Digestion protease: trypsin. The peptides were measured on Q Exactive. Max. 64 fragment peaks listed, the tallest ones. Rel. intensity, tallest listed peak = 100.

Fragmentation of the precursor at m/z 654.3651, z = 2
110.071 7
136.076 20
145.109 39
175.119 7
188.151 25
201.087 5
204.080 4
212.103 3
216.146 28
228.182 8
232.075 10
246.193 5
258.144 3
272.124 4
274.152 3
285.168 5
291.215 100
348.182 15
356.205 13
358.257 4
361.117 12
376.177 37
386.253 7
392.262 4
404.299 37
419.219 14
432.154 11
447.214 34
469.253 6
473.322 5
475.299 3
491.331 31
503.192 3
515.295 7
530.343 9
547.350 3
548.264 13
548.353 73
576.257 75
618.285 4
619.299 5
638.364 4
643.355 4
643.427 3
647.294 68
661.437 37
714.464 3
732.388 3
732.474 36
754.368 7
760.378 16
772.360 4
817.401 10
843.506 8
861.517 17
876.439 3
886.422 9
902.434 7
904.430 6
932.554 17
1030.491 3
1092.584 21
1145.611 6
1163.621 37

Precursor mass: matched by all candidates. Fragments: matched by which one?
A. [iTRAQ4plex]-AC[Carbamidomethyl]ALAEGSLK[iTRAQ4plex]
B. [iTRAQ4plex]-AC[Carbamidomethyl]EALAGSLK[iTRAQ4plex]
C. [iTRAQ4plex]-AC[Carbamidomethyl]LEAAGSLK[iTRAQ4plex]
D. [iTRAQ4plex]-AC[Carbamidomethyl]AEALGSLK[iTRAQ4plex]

Chosen: D ([iTRAQ4plex]-AC[Carbamidomethyl]AEALGSLK[iTRAQ4plex]). Count the b and y ions that match: 13 for A, 13 for B, 11 for C and 17 for D.

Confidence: firm, 99%
Annotation: 291.215: y1+, 576.257: b4+, 548.353: y4+, 647.294: b5+, 145.109: intact tag, 404.299: y2+, 376.177: b2+, 661.437: y5+, 732.474: y6+, 447.214: b3+, 491.331: y3+, 216.146: b1+, 188.151: a1+, 1092.584: y9+, 861.517: y7+, 932.554: y8+, 760.378: b6+, 348.182: a2+, 419.219: a3+, 548.264: a4+, 361.117: int C[Carbamidomethyl]AE, 432.154: int C[Carbamidomethyl]AEA, 232.075: int C[Carbamidomethyl]A, 817.401: b7+, 886.422: b8-H2O+, 530.343: y4-H2O+, 843.506: y7-H2O+, 904.430: b8+, 473.322: y3-H2O+, 201.087: int AE, 619.299: a5+, 272.124: int AEA, 204.080: int C[Carbamidomethyl]A-CO, 732.388: a6+, 714.464: y6-H2O+, 643.427: y5-H2O+, 876.439: a8+, 258.144: int LGS